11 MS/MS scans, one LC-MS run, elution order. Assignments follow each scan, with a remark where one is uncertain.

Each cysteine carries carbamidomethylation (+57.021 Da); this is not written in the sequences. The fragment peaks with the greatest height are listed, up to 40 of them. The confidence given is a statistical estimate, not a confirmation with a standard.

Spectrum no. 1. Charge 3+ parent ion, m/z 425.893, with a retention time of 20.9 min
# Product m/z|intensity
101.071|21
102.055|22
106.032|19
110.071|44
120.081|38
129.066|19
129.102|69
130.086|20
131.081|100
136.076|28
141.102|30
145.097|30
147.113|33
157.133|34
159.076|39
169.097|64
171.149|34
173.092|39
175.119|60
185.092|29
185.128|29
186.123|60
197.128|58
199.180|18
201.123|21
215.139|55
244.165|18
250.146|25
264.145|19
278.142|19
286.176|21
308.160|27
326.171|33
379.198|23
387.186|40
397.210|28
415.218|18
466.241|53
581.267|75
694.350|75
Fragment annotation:
* 147.113 = y1
* 129.102 = y1-H2O
* 130.086 = y1-NH3
* 186.123 = y2-H2O
* 278.142 = b6-NH3++
* 101.071 = immonium Q
Possible identities:
#1 TSPASKDQRTGK (confidence 0.60)

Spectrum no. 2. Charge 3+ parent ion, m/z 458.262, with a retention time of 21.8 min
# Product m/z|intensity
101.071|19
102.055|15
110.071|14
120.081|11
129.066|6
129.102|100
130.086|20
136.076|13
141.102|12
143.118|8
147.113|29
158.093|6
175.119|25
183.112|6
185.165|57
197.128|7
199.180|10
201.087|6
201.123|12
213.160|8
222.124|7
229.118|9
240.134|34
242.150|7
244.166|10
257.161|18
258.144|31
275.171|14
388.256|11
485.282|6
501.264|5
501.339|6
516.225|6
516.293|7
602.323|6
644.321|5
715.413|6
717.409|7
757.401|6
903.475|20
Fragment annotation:
* 147.113 = y1
* 275.171 = y3
* 388.256 = y4
* 244.166 = y5++
* 229.118 = b2
* 516.225 = b5
* 757.401 = b7
* 129.102 = y1-H2O
* 130.086 = y1-NH3
* 257.161 = y3-H2O
* 258.144 = y3-NH3
* 201.123 = a2
* 242.150 = int(LAG)
* 102.055 = immonium E
Possible identities:
#1 VETADLKEVLAGK (confidence 0.95)

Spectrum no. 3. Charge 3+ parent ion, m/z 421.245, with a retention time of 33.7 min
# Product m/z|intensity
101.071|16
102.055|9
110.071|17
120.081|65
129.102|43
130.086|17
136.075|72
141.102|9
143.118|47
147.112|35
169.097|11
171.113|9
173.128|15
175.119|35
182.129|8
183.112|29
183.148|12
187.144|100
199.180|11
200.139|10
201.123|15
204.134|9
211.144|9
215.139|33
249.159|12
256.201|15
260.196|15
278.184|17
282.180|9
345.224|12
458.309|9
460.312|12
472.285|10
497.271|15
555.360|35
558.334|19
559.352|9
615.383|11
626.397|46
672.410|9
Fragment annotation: nothing assigned
Possible identities: unidentified

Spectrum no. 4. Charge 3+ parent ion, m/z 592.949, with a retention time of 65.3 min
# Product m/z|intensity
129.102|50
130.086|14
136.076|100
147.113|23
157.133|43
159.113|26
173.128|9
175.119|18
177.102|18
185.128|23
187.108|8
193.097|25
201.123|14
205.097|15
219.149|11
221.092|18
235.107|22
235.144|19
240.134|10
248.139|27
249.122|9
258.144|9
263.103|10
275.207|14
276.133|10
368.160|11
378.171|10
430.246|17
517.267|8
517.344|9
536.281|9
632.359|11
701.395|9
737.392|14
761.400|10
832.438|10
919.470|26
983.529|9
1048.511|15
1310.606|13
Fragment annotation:
* 175.119 = y1
* 201.123 = a2
* 136.076 = immonium Y
Possible identities:
#1 DLEHSLQMEAYERR (confidence 0.50)

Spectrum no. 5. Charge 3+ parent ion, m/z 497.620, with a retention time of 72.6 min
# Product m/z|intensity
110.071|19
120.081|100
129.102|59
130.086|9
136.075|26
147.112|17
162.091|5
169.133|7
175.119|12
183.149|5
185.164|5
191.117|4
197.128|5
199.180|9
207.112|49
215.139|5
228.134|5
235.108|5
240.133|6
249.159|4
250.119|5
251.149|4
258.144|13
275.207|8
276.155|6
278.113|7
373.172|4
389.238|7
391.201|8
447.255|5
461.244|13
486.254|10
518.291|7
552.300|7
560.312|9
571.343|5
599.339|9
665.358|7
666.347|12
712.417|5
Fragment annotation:
* 147.112 = y1
* 276.155 = y2
* 389.238 = y3
* 552.300 = y4
* 666.347 = y5
* 599.339 = b5
* 712.417 = b6
* 129.102 = y1-H2O
* 130.086 = y1-NH3
* 258.144 = y2-H2O
* 169.133 = b3-H2O++
* 199.180 = a2
* 571.343 = a5
* 373.172 = int(KED)
* 486.254 = int(LKED)
* 136.075 = immonium Y
Possible identities:
#1 ILKEDILNYLEK (confidence 0.99)

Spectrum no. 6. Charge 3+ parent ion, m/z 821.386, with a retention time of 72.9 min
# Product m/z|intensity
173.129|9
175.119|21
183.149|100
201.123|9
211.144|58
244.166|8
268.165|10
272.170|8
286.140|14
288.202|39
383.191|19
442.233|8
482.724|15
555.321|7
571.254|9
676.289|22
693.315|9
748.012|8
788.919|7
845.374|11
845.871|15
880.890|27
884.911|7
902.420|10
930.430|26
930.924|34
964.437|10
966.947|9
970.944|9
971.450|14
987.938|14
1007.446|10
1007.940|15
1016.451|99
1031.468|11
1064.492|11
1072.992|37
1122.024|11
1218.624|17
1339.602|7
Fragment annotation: nothing assigned
Possible identities: not identified

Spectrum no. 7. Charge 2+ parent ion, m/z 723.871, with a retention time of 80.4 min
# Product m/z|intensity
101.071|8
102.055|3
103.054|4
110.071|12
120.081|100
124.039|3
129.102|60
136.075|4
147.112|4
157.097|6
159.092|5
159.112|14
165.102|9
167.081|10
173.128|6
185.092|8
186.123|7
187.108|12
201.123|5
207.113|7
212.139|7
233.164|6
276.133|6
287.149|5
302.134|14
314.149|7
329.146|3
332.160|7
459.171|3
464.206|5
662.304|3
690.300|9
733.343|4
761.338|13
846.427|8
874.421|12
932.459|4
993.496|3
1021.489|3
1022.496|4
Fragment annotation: nothing assigned
Possible identities: unknown

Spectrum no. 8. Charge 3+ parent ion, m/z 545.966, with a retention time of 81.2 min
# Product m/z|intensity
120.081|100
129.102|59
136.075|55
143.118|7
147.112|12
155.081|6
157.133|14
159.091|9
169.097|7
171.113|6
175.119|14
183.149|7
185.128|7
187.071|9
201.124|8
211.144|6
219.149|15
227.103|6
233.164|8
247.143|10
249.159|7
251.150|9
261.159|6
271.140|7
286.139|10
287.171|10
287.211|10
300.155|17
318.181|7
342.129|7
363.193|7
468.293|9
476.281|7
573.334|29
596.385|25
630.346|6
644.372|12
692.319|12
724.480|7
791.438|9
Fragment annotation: nothing assigned
Possible identities: unknown

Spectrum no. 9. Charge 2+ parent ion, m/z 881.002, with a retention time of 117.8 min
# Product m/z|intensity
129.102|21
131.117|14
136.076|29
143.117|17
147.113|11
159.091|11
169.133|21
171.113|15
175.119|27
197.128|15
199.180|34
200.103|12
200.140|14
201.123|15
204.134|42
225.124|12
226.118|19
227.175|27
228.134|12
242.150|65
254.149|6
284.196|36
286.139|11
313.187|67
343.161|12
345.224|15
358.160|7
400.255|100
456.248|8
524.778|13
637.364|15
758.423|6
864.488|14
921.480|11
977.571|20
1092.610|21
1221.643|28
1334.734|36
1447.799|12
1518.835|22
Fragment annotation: nothing assigned
Possible identities: no peptide assigned

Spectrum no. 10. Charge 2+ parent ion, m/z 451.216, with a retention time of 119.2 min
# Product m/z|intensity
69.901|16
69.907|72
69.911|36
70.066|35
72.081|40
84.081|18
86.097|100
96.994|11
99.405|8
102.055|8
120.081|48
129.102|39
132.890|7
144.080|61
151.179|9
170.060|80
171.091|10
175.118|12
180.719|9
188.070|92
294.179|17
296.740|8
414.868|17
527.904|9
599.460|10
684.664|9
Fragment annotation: nothing assigned
Possible identities: no reliable match

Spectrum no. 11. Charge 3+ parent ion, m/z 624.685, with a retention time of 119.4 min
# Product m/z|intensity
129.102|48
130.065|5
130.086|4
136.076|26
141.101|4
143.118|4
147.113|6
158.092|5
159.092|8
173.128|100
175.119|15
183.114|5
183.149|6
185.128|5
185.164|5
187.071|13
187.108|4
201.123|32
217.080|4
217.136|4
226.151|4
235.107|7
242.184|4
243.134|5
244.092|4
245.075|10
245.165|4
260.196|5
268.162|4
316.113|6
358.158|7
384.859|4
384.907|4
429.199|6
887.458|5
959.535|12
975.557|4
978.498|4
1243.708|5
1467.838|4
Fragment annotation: nothing assigned
Possible identities: unidentified

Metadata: Taxonomy: Homo sapiens. The study examines how stable lentiviral overexpression of HDAC5 changes the proteome of four urothelial carcinoma cell lines (RT112, VM-Cub-1, SW1710, UM-UC-3), each compared with its vector-only control. A benign immortalized urothelial cell line (HBLAK) with vector only was included as a non-cancerous reference. Conditions of this sample: strain: SW1710; material: cultured cells; genotype: HDAC5 overexpression (lentiviral); health: urothelial carcinoma; medium: DMEM GlutaMAX with 10% fetal calf serum. The protease here was trypsin. The instrument in this experiment was Q Exactive; ions were fragmented by HCD.